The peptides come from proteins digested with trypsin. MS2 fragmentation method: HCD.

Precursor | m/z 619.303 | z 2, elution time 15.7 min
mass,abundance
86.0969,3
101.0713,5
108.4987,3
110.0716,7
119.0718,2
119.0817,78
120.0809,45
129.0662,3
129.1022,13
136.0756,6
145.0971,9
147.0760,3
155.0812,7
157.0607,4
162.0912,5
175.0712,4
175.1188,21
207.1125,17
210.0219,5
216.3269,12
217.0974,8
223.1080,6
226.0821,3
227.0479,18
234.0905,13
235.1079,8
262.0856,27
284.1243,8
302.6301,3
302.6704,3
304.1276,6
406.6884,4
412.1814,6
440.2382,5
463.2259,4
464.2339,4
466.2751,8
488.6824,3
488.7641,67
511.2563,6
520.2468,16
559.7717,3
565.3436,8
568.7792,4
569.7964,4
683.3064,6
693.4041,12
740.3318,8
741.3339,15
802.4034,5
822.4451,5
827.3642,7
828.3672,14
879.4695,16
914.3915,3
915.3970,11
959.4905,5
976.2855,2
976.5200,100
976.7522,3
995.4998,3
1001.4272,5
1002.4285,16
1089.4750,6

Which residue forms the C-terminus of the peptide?
R, arginine.

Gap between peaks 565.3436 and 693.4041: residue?
A gap of 128.0605 fits glutamine (Q), residue mass 128.0586.

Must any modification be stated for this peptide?
The answer is yes: carbamidomethylation on C2.

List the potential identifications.
TC(+57.02)PGEQVYKR (0.99)

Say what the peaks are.
  101.0713 immonium Q
  136.0756 immonium Y
  155.0812 internal PG
  175.1188 y1
  234.0905 a2
  262.0856 b2
  284.1243 internal PGE
  412.1814 internal PGEQ
  440.2382 y7^2+
  466.2751 y3
  488.7641 y8^2+
  559.7717 y9-18^2+
  565.3436 y4
  568.7792 y9^2+
  693.4041 y5
  822.4451 y6
  879.4695 y7
  959.4905 y8-17
  976.5200 y8
Likely co-fragmented peptide: FSSSSGYGGGSSR/2 at m/z 618.27, with b2 235.1079, y5 463.2259, y6 520.2468, y7 683.3064, y8 740.3318, y9 827.3642, y10 914.3915, y11 1001.4272